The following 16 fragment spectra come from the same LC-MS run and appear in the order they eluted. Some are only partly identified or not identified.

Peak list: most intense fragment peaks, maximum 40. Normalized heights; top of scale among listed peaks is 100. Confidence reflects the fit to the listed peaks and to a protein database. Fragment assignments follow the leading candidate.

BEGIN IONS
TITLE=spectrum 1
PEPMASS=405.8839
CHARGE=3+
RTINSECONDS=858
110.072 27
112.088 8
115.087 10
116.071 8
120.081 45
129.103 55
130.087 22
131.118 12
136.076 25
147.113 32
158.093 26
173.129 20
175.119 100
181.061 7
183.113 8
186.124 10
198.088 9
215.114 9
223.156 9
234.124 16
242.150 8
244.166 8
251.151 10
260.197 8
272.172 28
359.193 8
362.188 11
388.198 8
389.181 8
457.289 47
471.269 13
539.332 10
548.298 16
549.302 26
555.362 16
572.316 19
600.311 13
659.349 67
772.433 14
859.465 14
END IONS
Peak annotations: imm R-NH3 = 112.088; y1-NH3 = 158.093; y1 = 175.119; b2 = 242.150; y2 = 272.172; y3 = 457.289; y4 = 572.316; y5 = 659.349; y6 = 772.433; y7 = 859.465
Interpretation: IQDSLSDK(cam)PR
Confidence: 75%

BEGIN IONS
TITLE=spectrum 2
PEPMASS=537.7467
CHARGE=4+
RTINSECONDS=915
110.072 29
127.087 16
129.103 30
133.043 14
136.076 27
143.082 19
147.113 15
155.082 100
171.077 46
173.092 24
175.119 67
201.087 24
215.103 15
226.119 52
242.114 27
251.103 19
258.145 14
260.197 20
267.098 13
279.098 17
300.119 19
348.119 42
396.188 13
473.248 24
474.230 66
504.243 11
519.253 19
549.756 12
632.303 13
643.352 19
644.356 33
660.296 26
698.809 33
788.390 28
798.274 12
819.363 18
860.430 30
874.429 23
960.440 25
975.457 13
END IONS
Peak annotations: imm H = 110.072; y1 = 175.119; internal PGA = 226.119; internal GAP(ox) = 242.114; a3 = 258.145; internal P(ox)GE = 300.119; internal PGAP(ox)G = 396.188; y4 = 474.230; y6 = 660.296; y13 2+ = 698.809; y7 = 788.390; y16 2+ = 819.363; y9 = 960.440
Interpretation: DGLPGAP(ox)GAP(ox)GEHGDKGEP(ox)GER
Confidence: 35%

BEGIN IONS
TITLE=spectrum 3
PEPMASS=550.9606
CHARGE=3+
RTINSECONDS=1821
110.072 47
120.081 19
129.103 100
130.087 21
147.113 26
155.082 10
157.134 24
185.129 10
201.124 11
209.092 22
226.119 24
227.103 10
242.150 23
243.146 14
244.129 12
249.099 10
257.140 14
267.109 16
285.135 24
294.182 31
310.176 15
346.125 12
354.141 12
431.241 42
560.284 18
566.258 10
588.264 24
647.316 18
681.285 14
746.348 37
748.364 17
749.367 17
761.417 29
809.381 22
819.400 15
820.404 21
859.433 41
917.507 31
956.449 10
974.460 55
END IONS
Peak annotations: y1-H2O = 129.103; y1-NH3 = 130.087; y1 = 147.113; y13 2+ = 761.417
Interpretation: EATNPPIIQEEK(cam)PK
Confidence: 25%
Also possible: FPLKRPRYEDSDK, probability 20%
The fragments do not clearly separate these candidates.

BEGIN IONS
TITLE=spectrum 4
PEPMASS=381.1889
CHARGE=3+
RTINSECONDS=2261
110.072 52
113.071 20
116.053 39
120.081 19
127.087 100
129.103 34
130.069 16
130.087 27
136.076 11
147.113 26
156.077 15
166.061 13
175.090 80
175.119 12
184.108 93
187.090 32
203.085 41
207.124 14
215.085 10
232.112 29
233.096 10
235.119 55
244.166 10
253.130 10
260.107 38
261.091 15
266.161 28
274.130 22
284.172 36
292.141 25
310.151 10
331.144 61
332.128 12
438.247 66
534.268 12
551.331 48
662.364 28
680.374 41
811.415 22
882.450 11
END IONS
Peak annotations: imm H = 110.072; y1-H2O = 129.103; y1-NH3 = 130.087; y1 = 147.113; a2 = 232.112; b2 = 260.107; y2-H2O = 266.161; y2 = 284.172; internal GPH = 292.141; b3 = 331.144; internal AME = 332.128; y4 = 438.247; y5 = 551.331; y6-H2O = 662.364; y6 = 680.374; y7 = 811.415; y8 = 882.450
Interpretation: (cam)-AMAMELGPHK
Confidence: 70%

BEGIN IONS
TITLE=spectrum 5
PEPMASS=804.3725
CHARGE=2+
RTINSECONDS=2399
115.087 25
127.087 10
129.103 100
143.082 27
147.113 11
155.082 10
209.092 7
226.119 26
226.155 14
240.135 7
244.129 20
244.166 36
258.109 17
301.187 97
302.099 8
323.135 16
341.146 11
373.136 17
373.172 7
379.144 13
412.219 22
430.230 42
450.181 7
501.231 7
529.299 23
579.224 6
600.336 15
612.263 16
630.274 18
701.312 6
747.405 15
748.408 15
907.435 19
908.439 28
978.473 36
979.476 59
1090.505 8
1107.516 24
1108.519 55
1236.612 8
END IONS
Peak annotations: a2 = 115.087; internal GP-CO = 127.087; y1-H2O = 129.103; b2 = 143.082; y1 = 147.113; internal GP = 155.082; y2-H2O = 226.155; internal DK = 244.129; y2 = 244.166; b3 = 258.109; y3 = 301.187; internal ADD = 302.099; b4 = 373.136; internal DKE = 373.172; internal AC(cam)F = 379.144; y4-H2O = 412.219; y4 = 430.230; internal AC(cam)FA = 450.181; b5 = 501.231; y5 = 529.299; y6 = 600.336; b6-H2O = 612.263; b6 = 630.274; b7 = 701.312; y7 = 747.405; y8 = 907.435; y9 = 978.473; y10 = 1107.516
Interpretation: AADDKEAC(cam)FAVEGPK
Confidence: 99%
Formula: C68H106N18O25S; Precursor mass error: +0.5 ppm; Explained intensity: 73%; Specificity: one end was not made by the enzyme; Residues the ladder does not order: none

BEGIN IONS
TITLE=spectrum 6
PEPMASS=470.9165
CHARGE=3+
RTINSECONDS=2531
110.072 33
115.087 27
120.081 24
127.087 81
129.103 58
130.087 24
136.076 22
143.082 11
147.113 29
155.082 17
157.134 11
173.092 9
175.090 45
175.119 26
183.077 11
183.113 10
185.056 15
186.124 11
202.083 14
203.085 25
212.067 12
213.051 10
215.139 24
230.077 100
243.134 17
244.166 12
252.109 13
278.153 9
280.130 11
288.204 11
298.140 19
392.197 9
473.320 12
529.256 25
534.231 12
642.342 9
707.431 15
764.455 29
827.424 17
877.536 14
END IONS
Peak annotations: imm H = 110.072; a2 = 175.090; y1 = 175.119; b2 = 203.085; y2 = 288.204; y3 = 473.320; y5 = 707.431; y6 = 764.455; y7 = 877.536
Interpretation: AMAMELGPHK(cam)IR
Confidence: 70%

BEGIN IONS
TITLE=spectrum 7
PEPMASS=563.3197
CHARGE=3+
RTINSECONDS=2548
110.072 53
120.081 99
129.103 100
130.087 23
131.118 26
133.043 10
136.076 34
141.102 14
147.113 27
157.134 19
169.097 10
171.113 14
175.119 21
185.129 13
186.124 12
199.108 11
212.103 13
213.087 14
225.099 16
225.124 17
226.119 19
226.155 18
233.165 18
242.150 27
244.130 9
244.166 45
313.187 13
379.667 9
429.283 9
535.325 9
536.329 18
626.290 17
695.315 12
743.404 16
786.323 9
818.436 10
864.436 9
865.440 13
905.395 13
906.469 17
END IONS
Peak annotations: y1-H2O = 129.103; y1-NH3 = 130.087; imm Y = 136.076; y1 = 147.113; b2-NH3 = 225.124; y2-H2O = 226.155; b2 = 242.150; y2 = 244.166; b3 = 313.187; y3 = 429.283; y6 = 743.404; y7 = 906.469
Interpretation: IQALLDKYNAEK(cam)PK
Confidence: 75%

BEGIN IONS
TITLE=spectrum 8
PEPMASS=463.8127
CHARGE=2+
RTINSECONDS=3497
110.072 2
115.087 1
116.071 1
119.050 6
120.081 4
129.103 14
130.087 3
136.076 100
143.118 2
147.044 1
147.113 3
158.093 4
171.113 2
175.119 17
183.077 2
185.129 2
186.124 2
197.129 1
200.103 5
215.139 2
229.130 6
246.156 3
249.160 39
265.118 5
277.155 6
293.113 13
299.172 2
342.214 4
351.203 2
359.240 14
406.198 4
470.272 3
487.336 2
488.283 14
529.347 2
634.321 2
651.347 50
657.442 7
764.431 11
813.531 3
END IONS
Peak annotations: y1-H2O = 129.103; y1-NH3 = 130.087; a2 = 143.118; y1 = 147.113; b2 = 171.113; y4 = 487.336; y6 = 657.442; y8 = 813.531
Interpretation: LGVGLALRK
Confidence: 80%

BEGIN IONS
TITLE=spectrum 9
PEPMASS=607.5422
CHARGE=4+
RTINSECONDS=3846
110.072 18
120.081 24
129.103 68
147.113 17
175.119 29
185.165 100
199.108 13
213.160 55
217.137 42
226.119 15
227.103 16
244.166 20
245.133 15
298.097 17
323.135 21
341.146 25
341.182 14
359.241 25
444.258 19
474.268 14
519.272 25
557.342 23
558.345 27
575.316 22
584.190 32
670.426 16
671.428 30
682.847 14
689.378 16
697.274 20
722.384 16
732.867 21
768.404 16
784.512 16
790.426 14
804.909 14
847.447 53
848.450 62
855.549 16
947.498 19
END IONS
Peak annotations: imm H = 110.072; imm F = 120.081; y1 = 175.119; internal GPA = 226.119; b2 = 298.097; internal PEN-H2O = 323.135; internal PEN = 341.146; y3 = 359.241; y4 = 474.268; y5 = 575.316; b5 = 584.190; b6 = 697.274; y6 = 722.384; y9 = 947.498
Interpretation: HC(cam)NN(deam)GIPENSKVEGPAFTDAIR
Confidence: 75%
Also possible: HC(cam)N(deam)NGIPENSKVEGPAFTDAIR, probability 15%
The peaks do not settle the modification site.

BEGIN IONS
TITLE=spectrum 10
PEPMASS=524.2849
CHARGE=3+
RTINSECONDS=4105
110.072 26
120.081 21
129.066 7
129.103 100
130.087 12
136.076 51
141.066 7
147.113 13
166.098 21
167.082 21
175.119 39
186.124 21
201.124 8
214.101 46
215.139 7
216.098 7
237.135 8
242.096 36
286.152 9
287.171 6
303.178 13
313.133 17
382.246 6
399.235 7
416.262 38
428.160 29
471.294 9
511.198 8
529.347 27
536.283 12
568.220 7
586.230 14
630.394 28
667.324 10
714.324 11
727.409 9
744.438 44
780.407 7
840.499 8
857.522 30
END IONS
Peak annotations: internal T(-h2o)G = 141.066; y1 = 175.119; internal GK = 186.124; internal TL = 215.139; internal NT = 216.098; b2-H2O = 242.096; y2-NH3 = 286.152; y2 = 303.178; b3-H2O = 313.133; internal T(-h2o)GKL = 382.246; y3-NH3 = 399.235; y3 = 416.262; b4-H2O = 428.160; b5-H2O = 511.198; y4 = 529.347; b6-H2O = 568.220; b6 = 586.230; y5 = 630.394; b7 = 714.324; y6-NH3 = 727.409; y6 = 744.438; y7-NH3 = 840.499; y7 = 857.522
Interpretation: QMADT(-h2o)GKLNTLLQR
Confidence: 55%
Also possible: QMAD(-h2o)TGKLNTLLQR, probability 30%
The peaks do not settle the modification site.

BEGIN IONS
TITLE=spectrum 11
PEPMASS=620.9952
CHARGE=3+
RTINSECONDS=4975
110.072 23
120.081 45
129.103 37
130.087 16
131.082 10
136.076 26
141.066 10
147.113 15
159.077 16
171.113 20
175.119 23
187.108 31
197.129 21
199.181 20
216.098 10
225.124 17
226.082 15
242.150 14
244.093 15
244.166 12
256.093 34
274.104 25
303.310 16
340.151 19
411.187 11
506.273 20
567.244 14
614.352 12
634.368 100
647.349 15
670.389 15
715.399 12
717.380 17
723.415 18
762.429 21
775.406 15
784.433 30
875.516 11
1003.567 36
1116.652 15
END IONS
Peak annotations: imm F = 120.081; y1-H2O = 129.103; y1-NH3 = 130.087; a2 = 131.082; b2-H2O = 141.066; y1 = 147.113; b2 = 159.077; internal LG = 171.113; internal NE-CO = 216.098; internal NE-H2O = 226.082; internal LQ = 242.150; internal NE = 244.093; b3-H2O = 256.093; b3 = 274.104; y11-H2O 2+ = 614.352; y5 = 634.368; y6 = 762.429; y7 = 875.516; y9 = 1003.567; y10 = 1116.652
Interpretation: ASDVQNELGALQPSFRK as its M+1 isotope
Confidence: 99%
Formula: C80H130N24O27; Explained intensity: 56%; Residues the ladder does not order: A1-S2, V4-E7, G9-A10, P13-R16

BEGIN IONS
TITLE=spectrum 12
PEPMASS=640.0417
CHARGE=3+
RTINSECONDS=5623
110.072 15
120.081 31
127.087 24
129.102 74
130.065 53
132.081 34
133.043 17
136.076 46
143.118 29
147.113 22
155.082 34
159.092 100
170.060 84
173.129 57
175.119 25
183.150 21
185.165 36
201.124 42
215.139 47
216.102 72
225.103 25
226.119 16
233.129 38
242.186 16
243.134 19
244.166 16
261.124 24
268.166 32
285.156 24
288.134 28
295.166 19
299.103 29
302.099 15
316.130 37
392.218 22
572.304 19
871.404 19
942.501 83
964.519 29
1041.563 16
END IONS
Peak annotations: y1 = 175.119; a2 = 185.165; a3 = 242.186; y7 = 942.501; y8 = 1041.563
Interpretation: VLGPLIGVQVPQEK(cam)VER
Confidence: 30%

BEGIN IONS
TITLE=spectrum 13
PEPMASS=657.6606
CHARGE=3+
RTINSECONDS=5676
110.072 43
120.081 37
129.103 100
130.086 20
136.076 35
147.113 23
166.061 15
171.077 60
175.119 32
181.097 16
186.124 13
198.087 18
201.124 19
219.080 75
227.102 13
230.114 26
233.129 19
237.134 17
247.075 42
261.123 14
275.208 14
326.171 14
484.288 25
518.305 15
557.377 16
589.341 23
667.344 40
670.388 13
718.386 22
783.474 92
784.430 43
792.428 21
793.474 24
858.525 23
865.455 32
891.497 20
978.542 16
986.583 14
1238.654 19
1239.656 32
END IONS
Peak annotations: imm F = 120.081; imm Y = 136.076; y1 = 175.119; a2 = 219.080; internal ATG = 230.114; b2 = 247.075; y4 = 518.305; y5 = 589.341; y6 = 718.386; y7 = 865.455; y8 = 978.542; y10 = 1238.654
Interpretation: DMVTQASPYLFEATGK(cam)R
Confidence: 70%

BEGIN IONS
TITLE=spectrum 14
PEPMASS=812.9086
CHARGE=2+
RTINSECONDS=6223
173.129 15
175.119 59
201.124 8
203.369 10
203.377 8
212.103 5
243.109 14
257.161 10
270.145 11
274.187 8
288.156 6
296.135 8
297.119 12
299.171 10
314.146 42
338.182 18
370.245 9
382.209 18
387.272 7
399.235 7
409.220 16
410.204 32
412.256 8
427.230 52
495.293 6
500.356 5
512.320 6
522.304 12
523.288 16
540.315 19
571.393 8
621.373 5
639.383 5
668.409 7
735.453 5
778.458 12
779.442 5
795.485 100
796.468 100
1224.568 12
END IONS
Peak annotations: a2 = 173.129; y1 = 175.119; b2 = 201.124; b3-H2O = 270.145; b3 = 288.156; y2 = 338.182; y10 = 1224.568
Interpretation: SISLPNSC(cam)SILDYR
Confidence: 70%

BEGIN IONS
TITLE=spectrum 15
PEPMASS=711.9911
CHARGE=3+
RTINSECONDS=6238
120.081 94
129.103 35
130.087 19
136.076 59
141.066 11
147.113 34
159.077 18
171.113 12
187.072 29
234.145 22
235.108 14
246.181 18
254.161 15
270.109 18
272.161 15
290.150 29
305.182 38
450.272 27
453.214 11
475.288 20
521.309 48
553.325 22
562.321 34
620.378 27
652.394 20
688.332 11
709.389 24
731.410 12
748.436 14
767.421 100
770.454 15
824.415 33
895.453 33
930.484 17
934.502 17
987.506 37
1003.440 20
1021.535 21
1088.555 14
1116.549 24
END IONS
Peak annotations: imm F = 120.081; y1-H2O = 129.103; y1-NH3 = 130.087; y1 = 147.113; b1 = 171.113; y2 = 234.145; internal IAS = 272.161; y3 = 305.182; y5 = 475.288; y6 = 562.321; y7 = 709.389; y8 = 824.415; y9 = 895.453
Interpretation: (cam)-LGMTDAFEEGMADFSGIASK
Confidence: 5%
Also possible: LGMTDAFEE(cam)GMADFSGIASK, probability 5%; LGMTDAFE(cam)EGMADFSGIASK, probability 5%; LGMTDAFEEGM(cam)ADFSGIASK, probability 5%
The peaks do not settle the modification site.

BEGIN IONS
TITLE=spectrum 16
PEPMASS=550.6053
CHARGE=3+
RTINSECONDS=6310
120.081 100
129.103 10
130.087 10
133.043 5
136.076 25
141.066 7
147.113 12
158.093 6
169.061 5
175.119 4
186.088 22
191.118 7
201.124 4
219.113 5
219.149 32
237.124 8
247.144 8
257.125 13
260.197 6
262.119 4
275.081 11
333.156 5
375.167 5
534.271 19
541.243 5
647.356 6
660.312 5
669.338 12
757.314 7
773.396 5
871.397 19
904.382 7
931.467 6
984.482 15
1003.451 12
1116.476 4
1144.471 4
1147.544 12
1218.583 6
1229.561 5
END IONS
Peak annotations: imm F = 120.081; y1-H2O = 129.103; y1-NH3 = 130.087; imm C(cam) = 133.043; imm Y = 136.076; y1 = 147.113; internal AN-CO = 158.093; internal AN = 186.088; internal FA-CO = 191.118; internal LS = 201.124; internal FA = 219.113; a2 = 219.149; b2 = 247.144; internal ANA = 257.125; y2 = 260.197; internal GGC(cam) = 275.081; internal FAN = 333.156; y5 = 534.271; y6 = 647.356; y8 = 871.397; y9 = 984.482; b9 = 1003.451; y10 = 1147.544; y11 = 1218.583
Interpretation: VFANAYLSDLGGC(cam)IK + a sodium ion in place of a proton (+21.982 Da) (site open)
Confidence: 90%

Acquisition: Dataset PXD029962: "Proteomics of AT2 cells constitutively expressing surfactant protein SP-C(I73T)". Sample from Mus musculus. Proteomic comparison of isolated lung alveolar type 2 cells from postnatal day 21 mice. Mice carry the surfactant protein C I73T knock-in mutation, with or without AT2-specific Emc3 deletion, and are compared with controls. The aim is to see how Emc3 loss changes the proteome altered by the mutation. Experimental condition: strain: C57BL/6J; material: isolated lung alveolar type 2 cells; genotype: wild type (WT/CreERT). The digesting enzyme was trypsin. Instrument used: Q Exactive HF. Fragmentation used: HCD.